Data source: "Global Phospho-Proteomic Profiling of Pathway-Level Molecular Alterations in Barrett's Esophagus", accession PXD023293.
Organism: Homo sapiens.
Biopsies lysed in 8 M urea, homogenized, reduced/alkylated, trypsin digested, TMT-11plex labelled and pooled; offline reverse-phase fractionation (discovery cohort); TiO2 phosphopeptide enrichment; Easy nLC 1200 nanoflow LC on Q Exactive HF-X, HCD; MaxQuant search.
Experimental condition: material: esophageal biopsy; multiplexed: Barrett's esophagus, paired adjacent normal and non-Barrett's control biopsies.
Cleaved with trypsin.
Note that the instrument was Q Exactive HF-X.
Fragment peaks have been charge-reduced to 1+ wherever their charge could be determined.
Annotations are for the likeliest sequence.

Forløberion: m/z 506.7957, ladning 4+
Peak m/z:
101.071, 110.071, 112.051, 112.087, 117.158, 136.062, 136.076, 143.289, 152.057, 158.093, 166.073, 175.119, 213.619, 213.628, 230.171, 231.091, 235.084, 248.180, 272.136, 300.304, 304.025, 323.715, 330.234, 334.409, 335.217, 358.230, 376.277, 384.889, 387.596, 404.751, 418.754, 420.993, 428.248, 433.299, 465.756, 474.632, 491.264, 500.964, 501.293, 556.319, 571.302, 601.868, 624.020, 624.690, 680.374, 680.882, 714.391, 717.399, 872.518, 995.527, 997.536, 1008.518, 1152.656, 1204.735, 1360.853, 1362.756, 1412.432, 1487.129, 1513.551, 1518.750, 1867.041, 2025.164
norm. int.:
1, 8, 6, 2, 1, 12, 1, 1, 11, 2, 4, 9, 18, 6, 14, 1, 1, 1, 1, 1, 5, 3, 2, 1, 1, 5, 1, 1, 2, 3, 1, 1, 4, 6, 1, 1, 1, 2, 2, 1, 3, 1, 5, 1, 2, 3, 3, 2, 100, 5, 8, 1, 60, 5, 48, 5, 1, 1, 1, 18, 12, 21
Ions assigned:
imm(Q)	101.071
imm(H)	110.071
imm(R-17)	112.087
y1-17	158.093
y1	175.119
whole tag	230.171
y2-17	272.136
y3^2	323.715
a1	330.234
b1	358.230
b7^3	384.889
y5-17^2	428.248
y11^3	556.319
b5	680.374
y5	872.518
b7	1152.656
Best match: [TMT6plex]-QAGGHK[TMT6plex]DPEK[TMT6plex]NR
Conf.: 90%
Formula: C78[13C]12H149N24[15N]3O25
Monoisotopic mass: 2023.1532 Da
Precursor error: +0.3 ppm
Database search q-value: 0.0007
Neutral mass: 2023.154 Da
Residues whose order the peaks leave open: A2-H5, K6-D7, P8-E9, K10-N11